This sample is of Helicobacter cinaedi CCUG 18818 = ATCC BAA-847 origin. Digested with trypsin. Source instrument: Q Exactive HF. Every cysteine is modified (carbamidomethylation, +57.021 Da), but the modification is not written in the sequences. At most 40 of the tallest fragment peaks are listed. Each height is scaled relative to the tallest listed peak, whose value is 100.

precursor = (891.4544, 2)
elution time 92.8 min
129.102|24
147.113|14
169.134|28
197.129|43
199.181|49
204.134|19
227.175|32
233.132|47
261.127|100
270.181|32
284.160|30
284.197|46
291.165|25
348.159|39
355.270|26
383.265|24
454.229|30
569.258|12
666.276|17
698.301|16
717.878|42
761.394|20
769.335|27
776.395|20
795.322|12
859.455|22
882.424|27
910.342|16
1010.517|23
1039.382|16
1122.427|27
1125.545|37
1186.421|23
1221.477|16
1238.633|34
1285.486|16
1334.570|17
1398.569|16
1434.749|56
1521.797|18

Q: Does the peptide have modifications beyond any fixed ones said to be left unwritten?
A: Yes. On the peptide: oxidation on M1.

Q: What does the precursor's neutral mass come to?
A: 1780.894 Da, the result of (m/z minus 1.00728) times 2.

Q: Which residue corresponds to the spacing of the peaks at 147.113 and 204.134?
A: Delta = 57.021; match: glycine (G) (residue mass 57.021).

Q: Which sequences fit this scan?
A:
1. M(+15.99)LSPVIDKLAEDYSGK (confidence 99%)

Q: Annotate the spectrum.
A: 147.11 -> y1, 204.13 -> y2, 291.17 -> y3, 454.23 -> y4, 569.26 -> y5, 698.30 -> y6, 769.34 -> y7, 882.42 -> y8, 1010.52 -> y9, 1125.55 -> y10, 1238.63 -> y11, 1434.75 -> y13, 717.88 -> y13^2, 761.39 -> y14^2, 261.13 -> b2, 348.16 -> b3, 129.10 -> y1-H2O, 197.13 -> b2-CH4SO, 284.16 -> b3-CH4SO, 233.13 -> a2, 859.46 -> p-CH4SO^2
Looks chimeric with: LIGVLVM(+15.99)EDESGMDEK (2+, m/z 890.92): 227.18 -> b2, 284.20 -> b3, 383.27 -> b4, 666.28 -> y6, 795.32 -> y7, 910.34 -> y8, 1186.42 -> y10, 1285.49 -> y11, 1398.57 -> y12